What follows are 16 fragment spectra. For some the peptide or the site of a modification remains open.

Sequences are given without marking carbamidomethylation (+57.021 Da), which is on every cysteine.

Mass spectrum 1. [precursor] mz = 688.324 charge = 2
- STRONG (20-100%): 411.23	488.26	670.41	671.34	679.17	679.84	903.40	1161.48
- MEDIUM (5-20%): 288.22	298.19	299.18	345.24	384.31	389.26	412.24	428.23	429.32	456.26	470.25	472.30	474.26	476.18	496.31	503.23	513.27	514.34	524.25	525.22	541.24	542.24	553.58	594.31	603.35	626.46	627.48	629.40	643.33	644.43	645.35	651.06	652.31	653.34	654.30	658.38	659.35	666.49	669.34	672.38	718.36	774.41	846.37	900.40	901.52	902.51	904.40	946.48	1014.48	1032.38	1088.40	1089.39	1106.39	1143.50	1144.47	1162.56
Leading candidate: EKTDGNQEADIR (weak)
Peak annotations:
288.22  y2
456.26  b4-H2O or y4-H2O
474.26  b4 or y4
503.23  a5
513.27  b5-H2O
603.35  y5
627.48  b6-H2O
679.17  p-H2O++
1088.40  b10
1089.39  b10 iso1

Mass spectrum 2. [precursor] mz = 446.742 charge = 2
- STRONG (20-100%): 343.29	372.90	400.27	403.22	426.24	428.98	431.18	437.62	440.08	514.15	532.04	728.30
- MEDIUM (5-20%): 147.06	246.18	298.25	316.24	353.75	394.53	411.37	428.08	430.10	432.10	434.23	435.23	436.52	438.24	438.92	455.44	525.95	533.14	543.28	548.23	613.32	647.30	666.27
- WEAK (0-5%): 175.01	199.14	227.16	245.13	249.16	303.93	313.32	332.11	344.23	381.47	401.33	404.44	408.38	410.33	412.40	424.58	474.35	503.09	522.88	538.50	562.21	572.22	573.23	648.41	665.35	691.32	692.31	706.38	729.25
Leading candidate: EGYVTPVK (moderate)
Peak annotations:
147.06  y1
246.18  y2
332.11  b3-H2O
343.29  y3
353.75  y6++
431.18  b4-H2O
432.10  b4-H2O iso1
437.62  p-H2O++
543.28  y5
647.30  b6
706.38  y6
728.30  b7-H2O
729.25  b7-H2O iso1

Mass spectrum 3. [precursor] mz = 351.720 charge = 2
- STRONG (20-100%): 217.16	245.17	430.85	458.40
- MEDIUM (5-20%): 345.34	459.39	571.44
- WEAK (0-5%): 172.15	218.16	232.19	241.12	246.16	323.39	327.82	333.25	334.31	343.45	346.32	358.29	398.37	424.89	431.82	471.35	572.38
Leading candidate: no peptide assigned

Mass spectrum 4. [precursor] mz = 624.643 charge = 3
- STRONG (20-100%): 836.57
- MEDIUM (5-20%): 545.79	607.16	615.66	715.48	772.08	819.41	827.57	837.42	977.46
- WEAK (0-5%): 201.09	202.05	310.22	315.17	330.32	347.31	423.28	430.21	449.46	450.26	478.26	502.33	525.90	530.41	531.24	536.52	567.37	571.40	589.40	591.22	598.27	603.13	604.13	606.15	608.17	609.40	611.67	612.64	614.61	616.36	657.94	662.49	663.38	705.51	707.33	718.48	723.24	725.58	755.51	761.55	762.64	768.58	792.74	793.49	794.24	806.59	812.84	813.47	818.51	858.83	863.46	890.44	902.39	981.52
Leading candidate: TVELDTYLDDAPVQHR (strong)
Formula: C81H126N22O29
Peak annotations:
201.09  b2
423.28  y3-NH3
607.16  y10++
657.94  y11++
707.33  y6
715.48  y12++
772.08  y13++ or b14-H2O++
827.57  y14-H2O++
836.57  y14++

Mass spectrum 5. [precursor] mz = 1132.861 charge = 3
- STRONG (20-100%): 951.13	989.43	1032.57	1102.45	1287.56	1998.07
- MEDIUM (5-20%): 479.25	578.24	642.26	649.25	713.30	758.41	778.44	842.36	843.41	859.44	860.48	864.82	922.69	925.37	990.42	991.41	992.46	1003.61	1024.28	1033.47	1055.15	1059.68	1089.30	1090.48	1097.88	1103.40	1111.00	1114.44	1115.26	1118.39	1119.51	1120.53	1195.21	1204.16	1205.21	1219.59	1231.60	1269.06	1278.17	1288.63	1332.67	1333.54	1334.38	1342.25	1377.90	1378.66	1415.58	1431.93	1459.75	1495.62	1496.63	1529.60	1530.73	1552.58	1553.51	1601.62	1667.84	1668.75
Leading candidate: unassigned

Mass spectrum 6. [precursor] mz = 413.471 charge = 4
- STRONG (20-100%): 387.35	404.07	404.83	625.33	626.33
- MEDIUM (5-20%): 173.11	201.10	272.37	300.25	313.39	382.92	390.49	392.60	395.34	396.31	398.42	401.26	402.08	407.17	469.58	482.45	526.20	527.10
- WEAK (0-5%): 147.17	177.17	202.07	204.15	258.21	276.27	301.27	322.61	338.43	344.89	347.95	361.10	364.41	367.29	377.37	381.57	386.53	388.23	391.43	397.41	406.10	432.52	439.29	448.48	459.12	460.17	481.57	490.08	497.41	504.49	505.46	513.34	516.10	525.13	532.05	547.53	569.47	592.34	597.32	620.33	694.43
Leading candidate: no peptide assigned

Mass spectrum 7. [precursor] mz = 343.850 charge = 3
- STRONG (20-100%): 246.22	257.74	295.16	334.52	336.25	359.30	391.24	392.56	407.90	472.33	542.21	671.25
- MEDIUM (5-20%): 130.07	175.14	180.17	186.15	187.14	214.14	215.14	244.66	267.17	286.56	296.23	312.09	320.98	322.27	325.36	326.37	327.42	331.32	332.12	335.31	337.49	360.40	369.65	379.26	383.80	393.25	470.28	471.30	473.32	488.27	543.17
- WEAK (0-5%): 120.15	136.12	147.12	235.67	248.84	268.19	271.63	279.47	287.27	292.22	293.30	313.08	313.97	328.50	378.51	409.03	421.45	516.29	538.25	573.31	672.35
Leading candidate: KYSYELAR (strong)
Formula: C47H72N12O14
Peak annotations:
136.12  imm Y
175.14  y1
180.17  y3++
244.66  y4++
246.22  y2
271.63  b4++
292.22  b2
326.37  y5++
336.25  b5++
359.30  y3
360.40  y3 iso1
369.65  y6++
379.26  b3
392.56  b6++
470.28  y4-H2O
488.27  y4
542.21  b4
543.17  b4 iso1
671.25  b5
672.35  b5 iso1

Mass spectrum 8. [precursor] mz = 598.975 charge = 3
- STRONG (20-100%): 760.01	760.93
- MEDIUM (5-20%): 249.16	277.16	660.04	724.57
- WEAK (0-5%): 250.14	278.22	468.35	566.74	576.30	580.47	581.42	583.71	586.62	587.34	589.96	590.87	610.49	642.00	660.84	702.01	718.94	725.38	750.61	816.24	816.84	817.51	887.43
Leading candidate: unknown

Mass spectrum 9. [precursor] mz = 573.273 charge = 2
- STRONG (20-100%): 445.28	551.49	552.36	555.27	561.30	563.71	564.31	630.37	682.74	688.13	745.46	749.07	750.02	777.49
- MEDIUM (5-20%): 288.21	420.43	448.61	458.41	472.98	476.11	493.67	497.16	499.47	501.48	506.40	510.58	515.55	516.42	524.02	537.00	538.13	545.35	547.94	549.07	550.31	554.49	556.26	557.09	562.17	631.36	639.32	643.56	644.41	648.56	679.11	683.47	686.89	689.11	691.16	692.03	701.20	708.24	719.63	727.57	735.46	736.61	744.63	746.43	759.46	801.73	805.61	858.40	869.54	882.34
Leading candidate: not identified

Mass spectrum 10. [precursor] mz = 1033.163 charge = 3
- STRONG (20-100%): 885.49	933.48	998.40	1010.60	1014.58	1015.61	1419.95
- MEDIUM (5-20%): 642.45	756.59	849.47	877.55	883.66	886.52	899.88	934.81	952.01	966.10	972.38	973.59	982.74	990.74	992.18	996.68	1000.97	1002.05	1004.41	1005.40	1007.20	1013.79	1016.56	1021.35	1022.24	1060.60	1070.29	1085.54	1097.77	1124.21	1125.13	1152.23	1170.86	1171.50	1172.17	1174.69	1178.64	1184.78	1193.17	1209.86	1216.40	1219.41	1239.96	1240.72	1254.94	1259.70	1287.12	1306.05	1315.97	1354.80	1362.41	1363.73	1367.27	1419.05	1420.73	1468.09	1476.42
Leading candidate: unidentified

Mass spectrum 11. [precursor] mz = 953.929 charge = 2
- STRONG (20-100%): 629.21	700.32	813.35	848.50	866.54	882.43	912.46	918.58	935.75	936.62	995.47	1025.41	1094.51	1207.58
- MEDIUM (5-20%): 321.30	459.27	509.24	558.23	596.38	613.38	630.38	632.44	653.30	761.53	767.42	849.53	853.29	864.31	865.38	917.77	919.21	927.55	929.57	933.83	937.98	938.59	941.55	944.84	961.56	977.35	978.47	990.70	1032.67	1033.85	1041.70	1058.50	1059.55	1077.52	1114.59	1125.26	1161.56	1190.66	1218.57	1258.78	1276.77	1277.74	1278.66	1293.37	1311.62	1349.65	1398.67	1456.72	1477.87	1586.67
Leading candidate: unassigned

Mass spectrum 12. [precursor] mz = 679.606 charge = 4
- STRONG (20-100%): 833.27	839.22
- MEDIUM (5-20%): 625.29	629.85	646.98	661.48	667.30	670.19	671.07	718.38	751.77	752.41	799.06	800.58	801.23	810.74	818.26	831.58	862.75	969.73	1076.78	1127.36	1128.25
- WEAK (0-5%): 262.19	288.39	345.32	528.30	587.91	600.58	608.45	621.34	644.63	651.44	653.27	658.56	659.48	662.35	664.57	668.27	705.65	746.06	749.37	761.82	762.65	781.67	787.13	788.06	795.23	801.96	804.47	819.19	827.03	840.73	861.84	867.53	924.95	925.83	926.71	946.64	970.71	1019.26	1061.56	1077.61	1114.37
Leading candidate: unassigned

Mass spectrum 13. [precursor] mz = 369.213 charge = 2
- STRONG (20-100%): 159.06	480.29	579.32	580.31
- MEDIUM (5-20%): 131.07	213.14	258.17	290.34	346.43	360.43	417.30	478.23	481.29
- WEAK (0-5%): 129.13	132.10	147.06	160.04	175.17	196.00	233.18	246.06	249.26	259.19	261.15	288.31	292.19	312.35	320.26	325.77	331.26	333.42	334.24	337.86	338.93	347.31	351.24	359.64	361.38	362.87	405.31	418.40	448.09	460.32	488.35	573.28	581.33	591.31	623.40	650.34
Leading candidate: SAVVSFK (weak)
Peak annotations:
131.07  a2
159.06  b2
258.17  b3
290.34  y5++
360.43  p-H2O++
480.29  y4
481.29  y4 iso1
579.32  y5
580.31  y5 iso1

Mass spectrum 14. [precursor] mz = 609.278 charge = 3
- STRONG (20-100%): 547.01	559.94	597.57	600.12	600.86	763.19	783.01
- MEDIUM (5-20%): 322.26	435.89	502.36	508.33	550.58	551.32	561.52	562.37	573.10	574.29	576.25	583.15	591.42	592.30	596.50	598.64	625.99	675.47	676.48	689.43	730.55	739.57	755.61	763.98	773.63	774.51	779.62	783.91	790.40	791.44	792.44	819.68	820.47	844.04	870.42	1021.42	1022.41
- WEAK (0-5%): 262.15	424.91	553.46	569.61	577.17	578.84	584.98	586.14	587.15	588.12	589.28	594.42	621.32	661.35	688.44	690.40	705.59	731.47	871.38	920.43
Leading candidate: CTSQVKPECDLGEFR (strong)
Formula: C75H120N22O27S2
Peak annotations:
262.15  b2
322.26  y2
508.33  y4
561.52  y9++
576.25  b5
621.32  y5
625.99  y10++
675.47  y11++
688.44  b12++
739.57  y12++
783.01  y13++

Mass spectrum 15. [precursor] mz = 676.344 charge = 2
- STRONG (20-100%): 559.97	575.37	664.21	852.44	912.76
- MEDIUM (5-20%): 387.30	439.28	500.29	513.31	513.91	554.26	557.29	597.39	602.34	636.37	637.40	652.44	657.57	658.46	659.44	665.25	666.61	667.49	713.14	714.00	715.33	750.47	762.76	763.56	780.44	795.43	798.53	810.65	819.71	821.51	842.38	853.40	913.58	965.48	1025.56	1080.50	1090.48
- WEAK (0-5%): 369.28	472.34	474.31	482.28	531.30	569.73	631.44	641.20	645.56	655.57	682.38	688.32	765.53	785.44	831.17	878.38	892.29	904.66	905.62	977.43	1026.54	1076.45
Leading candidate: not identified

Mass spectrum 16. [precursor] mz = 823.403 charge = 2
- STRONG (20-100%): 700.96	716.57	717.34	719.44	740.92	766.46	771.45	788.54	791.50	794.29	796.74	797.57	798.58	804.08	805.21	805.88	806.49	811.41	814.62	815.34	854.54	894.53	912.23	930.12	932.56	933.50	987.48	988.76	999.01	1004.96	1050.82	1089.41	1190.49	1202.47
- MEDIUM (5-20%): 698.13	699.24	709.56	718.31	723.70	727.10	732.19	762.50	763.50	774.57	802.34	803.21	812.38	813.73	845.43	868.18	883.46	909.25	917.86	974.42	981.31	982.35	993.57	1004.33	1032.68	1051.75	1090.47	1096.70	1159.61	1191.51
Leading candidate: no reliable match

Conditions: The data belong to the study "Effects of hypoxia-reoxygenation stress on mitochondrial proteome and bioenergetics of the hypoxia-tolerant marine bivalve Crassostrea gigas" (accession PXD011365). Species of origin: Magallana gigas. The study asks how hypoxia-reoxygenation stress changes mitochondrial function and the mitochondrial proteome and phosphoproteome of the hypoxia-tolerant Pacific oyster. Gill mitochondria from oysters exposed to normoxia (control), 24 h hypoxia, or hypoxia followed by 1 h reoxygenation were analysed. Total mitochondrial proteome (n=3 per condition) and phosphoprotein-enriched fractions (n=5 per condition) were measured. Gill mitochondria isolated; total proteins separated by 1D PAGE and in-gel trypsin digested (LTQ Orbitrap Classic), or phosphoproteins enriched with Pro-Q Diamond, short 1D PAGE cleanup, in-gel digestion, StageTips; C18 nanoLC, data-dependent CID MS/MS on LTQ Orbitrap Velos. The protease used was trypsin. Low-resolution MS/MS; allow 0.5 m/z on fragment masses.